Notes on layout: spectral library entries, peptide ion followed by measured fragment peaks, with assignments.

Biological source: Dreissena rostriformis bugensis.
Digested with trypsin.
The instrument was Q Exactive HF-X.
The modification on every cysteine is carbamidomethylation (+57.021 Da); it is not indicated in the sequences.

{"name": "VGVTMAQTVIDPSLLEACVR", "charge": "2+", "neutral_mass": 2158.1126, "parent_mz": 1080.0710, "data": {"1044.5488": [100, "y9"], "209.1398": 46, "1272.6656": [36, "y11"], "110.0715": 34, "237.1346": 26, "1159.5759": [25, "y10"], "1472.7834": [20, "y13"], "1299.6639": [17, "b13"], "1359.9677": 16, "129.1022": [14, "a2"], "120.0809": 13, "175.1187": [13, "y1"], "1455.7480": [12, "y13-NH3"], "1371.7273": [12, "y12"], "1360.3016": 11, "136.0759": 11, "1071.5540": [11, "prec-NH3++"], "1473.7690": 10, "747.3712": [10, "y6"], "147.1125": 9, "1556.7959": 9, "360.1990": 9, "842.4880": 9, "339.2042": [9, "b4-H2O"], "389.1456": 9, "1600.8262": [9, "y14"], "505.2542": [9, "y4"], "350.1650": 8, "1233.0757": 8, "658.3598": 8, "531.2188": 8, "770.3821": [8, "b8-H2O"], "1282.6340": [8, "b13-NH3"], "1059.4902": 8, "214.1190": 8, "204.0869": 7, "1096.5160": 7, "1393.6647": 7, "559.2900": [7, "b6"], "446.2236": 6, "957.4998": 6, "1627.8260": 6, "1671.8423": [6, "y15"], "327.2035": 6, "634.2943": [6, "y5"], "393.2493": 6, "821.3937": 6, "1367.6882": 6, "410.4466": 6, "513.2081": 6, "541.2828": [6, "b6-H2O"], "1433.1398": 6, "1360.6173": 6, "1438.7460": 6, "1347.6260": 5, "1094.5336": 5, "301.5666": 5, "138.0549": 5, "164.1182": 5, "1184.6224": 5, "460.2239": 5, "1354.3043": 5, "869.4497": [5, "b9-H2O"], "130.0864": 5}}
Confidence in the match: 90%

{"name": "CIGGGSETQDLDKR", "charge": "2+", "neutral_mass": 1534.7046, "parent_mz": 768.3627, "data": {"246.1271": [100, "a2"], "1262.5944": [53, "y12"], "303.2136": [43, "y2"], "274.1223": [14, "b2"], "631.8011": [12, "y12++"], "175.1189": [12, "y1"], "875.4554": [9, "y7"], "1205.5753": [9, "y11"], "531.3231": [9, "y4"], "1148.5453": [8, "y10"], "1004.4974": [7, "y8"], "133.0430": [6, "a1"], "774.4090": [6, "y6"], "1091.5316": [6, "y9"], "760.3509": [6, "prec-H2O++ iso2"], "331.1449": [6, "b3"], "759.8546": [6, "prec-H2O++ iso1"], "229.1002": 6, "646.3516": [5, "y5"], "759.3502": [5, "prec-H2O++"], "1245.5771": [5, "y12-NH3"], "418.2409": [4, "y3"], "183.1126": 4, "155.1176": 4, "129.1022": 4, "1244.5793": [3, "y12-H2O"], "161.0379": 3, "201.1052": 3, "705.3364": 3, "110.0712": 3, "751.3546": 3, "688.3360": [3, "y13++"], "760.8430": 3, "248.1227": 2, "388.1575": 2, "622.7982": [2, "y12-H2O++"], "603.2904": [2, "y11++"], "303.2531": 2, "213.7427": 2, "138.0551": 2, "689.3482": 2, "671.4022": 2, "877.4495": 2, "1246.5985": 2, "628.3648": 2, "126.0549": 2, "688.8472": 2, "750.8411": 2, "210.0253": 2, "1187.5483": 2, "409.8487": 2, "237.1325": 2, "204.0861": 2, "370.1333": 2, "747.3539": 2, "750.3567": 1, "575.2798": 1, "986.4973": [1, "y8-H2O"], "332.1018": 1, "858.4227": [1, "y7-NH3"], "1482.5823": 1, "676.3285": 1, "245.9233": 1, "417.1951": 1}}
Confidence in the match: 99%

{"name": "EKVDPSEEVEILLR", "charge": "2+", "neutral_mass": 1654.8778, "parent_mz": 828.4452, "data": {"1184.6516": [100, "y10"], "240.1347": [40, "b2-H2O"], "129.1024": 39, "706.3898": 35, "1299.6793": [30, "y11"], "401.2035": 28, "357.2134": [26, "b3"], "183.1496": 21, "454.2325": [21, "b4-H2O"], "211.1443": 19, "472.2440": [19, "b4"], "110.0715": 16, "1398.7501": [15, "y12"], "136.0759": 14, "175.1196": [14, "y1"], "339.2029": [13, "b3-H2O"], "1015.5283": 12, "662.2881": 12, "258.1439": [10, "b2"], "819.4500": [10, "prec-H2O++"], "944.4860": 10, "871.5200": [10, "y7"], "268.1646": 9, "120.0810": 9, "355.1624": 9, "222.1235": 9, "1087.5972": [8, "y9"], "371.1932": 7, "321.1919": 7, "843.4500": 7, "1027.4290": 7, "592.8278": [7, "y10++"], "742.4858": [7, "y6"], "159.0916": 6, "348.1549": 6, "643.4127": [6, "y5"], "1301.6650": 6, "256.1655": 6, "819.9384": [6, "prec-NH3++"], "1000.5691": [6, "y8"], "147.1127": 5, "514.3719": [5, "y4"], "1344.6786": 5, "343.1995": [5, "int(KVD)"], "763.9222": [5, "y13++"], "243.1349": [5, "int(EI)"], "312.1549": [5, "int(VDP)"], "101.0716": 5, "210.0252": 5, "201.1238": 4, "1088.6163": 4, "401.2892": [4, "y3"], "282.1088": 4, "373.1684": 4, "215.1394": [4, "int(EI-CO)"], "1166.6467": [4, "y10-H2O"], "1028.4528": 4, "185.0931": [4, "int(PS)"], "251.1021": 4, "204.0866": 4, "288.2038": [4, "y2"], "373.1187": 4, "872.5378": 3, "410.7933": 3}}
Confidence in the match: 99%

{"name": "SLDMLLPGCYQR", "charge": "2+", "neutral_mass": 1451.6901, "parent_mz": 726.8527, "data": {"780.3449": [100, "y6"], "199.1806": [33, "int(LL-CO)"], "316.1502": [33, "b3"], "893.4300": [24, "y7"], "227.1757": [22, "int(LL)"], "1225.5972": 17, "173.1286": [16, "a2"], "1006.5159": [15, "y8"], "129.1025": 13, "201.1231": [12, "b2"], "984.4501": 12, "120.0811": 11, "242.1505": 11, "429.1787": [10, "b4-H2O"], "175.1190": [10, "y1"], "136.0750": [9, "imm Y"], "247.0748": [9, "int(DM)"], "447.1888": [9, "b4"], "983.4540": 8, "393.1781": 8, "360.1576": [7, "int(LDM)"], "1154.5543": 6, "560.2759": [6, "b5"], "796.3732": 6, "110.0713": 6, "763.3194": [5, "y6-NH3"], "683.2966": [5, "y5"], "897.4265": 5, "210.0254": 5, "532.2776": [5, "a5"], "147.1124": 5, "384.2119": 5, "542.2601": [5, "b5-H2O"], "371.1910": 5, "355.2331": 5, "327.2386": 4, "1176.6046": 4, "213.5796": 4, "1252.5752": [4, "y10"], "332.1628": 4, "245.1313": [4, "int(ML)"], "104.0530": [4, "imm M"], "623.2768": 4, "310.2122": 4, "724.3383": 4, "410.5719": 4, "197.1280": 4, "823.3935": 4, "217.1362": [4, "int(ML-CO)"], "492.2469": 4, "898.4145": 3, "1224.5819": 3, "101.0711": [3, "imm Q"], "215.1393": 3, "896.4236": 3, "484.2752": 3, "429.2318": 3, "316.1118": 3, "229.1183": [3, "int(LD)"], "1097.5350": 3, "129.0660": 3, "269.1860": 3, "1153.5551": 3, "244.1646": 3}}
Confidence in the match: 99%

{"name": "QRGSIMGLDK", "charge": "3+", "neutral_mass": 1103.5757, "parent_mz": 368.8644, "data": {"129.1024": [100, "y1-H2O"], "322.1862": 45, "147.1128": [35, "y1"], "110.0716": 34, "432.2459": [31, "y4"], "316.1527": 30, "429.2209": [29, "b4"], "474.2715": 27, "514.3093": [26, "a5"], "175.1191": 24, "170.0601": 24, "262.1399": [23, "y2"], "159.0917": 22, "417.2825": 21, "542.3042": [20, "b5"], "538.2689": 20, "130.0865": [20, "y1-NH3"], "136.0758": 20, "212.1029": 18, "494.2356": 18, "104.0532": [17, "imm M"], "245.0949": 16, "327.1303": 16, "120.0809": 16, "631.2922": 14, "294.1816": 14, "187.1443": 13, "310.1085": 13, "237.6392": 12, "169.1336": 12, "102.0553": 12, "132.0809": 12, "269.6387": 11, "346.2456": 11, "563.2845": [11, "y5"], "286.6651": 11, "441.2158": 11, "795.3994": 10, "401.2271": [10, "a4"], "365.6848": [10, "b7++"], "277.6342": 9, "377.2192": 9, "200.1402": 8, "133.0432": 8, "430.2162": 8, "143.1180": 8, "452.7726": 8, "181.0971": 7, "453.2802": 7, "215.1391": 7, "275.2084": 7, "411.2105": [7, "b4-H2O"], "242.1861": 7, "436.2563": 7, "197.1290": 7, "730.3607": [6, "b7"], "299.1012": 6, "226.1195": 6, "224.1755": 6, "130.0651": 6, "497.2820": 5, "557.1872": 5, "244.1312": [5, "y2-H2O"], "115.0866": 5}}
Confidence in the match: 99%